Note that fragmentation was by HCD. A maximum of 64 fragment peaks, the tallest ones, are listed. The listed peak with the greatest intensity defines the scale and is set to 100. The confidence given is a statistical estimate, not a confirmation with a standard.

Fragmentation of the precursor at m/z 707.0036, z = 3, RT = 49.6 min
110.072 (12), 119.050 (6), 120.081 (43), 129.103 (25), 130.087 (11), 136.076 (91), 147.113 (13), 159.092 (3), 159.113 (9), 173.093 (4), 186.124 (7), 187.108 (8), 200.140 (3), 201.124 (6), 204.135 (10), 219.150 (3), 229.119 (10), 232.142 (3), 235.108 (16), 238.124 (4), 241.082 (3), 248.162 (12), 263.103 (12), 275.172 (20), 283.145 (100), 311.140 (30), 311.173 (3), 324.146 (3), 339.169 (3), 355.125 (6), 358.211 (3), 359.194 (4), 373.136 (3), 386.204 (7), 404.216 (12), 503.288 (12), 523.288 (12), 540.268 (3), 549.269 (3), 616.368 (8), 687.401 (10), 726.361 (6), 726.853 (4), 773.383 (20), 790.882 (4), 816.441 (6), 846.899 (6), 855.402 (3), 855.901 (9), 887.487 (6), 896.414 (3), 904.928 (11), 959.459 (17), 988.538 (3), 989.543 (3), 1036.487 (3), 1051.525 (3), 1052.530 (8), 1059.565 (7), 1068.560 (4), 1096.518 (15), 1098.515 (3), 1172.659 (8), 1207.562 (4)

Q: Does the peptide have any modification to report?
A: No, there is none to report.

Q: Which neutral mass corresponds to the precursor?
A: The value is 2117.989 Da, the product of (m/z − 1.00728) and 3.

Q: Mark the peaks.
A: 110.07 Imm-H, 120.08 Imm-F, 129.10 y1-H2O, 130.09 y1-NH3, 136.08 Imm-Y, 147.11 y1, 159.09 Imm-W, 201.12 VE-CO internal, 229.12 VE internal, 248.16 y2, 283.15 a2, 311.14 b2, 324.15 HW internal, 355.13 EEN-H2O internal, 358.21 y3-H2O, 359.19 y3-NH3, 373.14 EEN internal, 523.29 y4, 726.36 y11++, 773.38 y6, 790.88 y12++, 846.90 y13-NH3++, 855.40 y13++, 896.41 y14-NH3++, 904.93 y14++, 959.46 y7, 1096.52 y8, 1207.56 y9-NH3

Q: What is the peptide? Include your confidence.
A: {"YFVEENLQHWSYFQTK": "99%"}

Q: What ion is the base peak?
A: The signal at m/z 283.145 corresponds to a2, namely the first 2 residues (YF), charge 1+, minus CO.

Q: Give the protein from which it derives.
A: ADP-ribosylhydrolase ARH1 (ADPRH, P54922), residues 211 to 226.